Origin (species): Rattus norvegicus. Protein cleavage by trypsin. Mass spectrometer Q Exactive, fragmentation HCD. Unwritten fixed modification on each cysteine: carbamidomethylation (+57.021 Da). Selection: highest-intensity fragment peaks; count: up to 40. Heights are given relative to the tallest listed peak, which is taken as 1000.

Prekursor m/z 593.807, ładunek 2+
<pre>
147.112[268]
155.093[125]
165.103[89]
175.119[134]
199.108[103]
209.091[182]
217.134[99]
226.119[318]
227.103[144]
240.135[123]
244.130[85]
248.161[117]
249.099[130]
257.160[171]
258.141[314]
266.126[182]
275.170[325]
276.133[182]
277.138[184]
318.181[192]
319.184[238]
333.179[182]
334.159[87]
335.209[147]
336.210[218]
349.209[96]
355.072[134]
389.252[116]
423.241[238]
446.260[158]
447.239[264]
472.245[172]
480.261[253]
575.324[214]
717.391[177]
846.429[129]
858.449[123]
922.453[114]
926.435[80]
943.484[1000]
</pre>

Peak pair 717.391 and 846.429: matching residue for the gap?
The two peaks differ by 129.038; this matches glutamate (E), residue mass 129.043.

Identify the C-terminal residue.
R (arginine).

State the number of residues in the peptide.
10 residues.

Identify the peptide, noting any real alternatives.
DKPENVDITR (very high, 99%)

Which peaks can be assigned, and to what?
y_8 943.484, b_2-H2O 226.119, y_6 717.391, y_8^2+ 472.245, b_2-NH3 227.103, y_1 175.119, y_7 846.429, y_3 389.252, b_2 244.130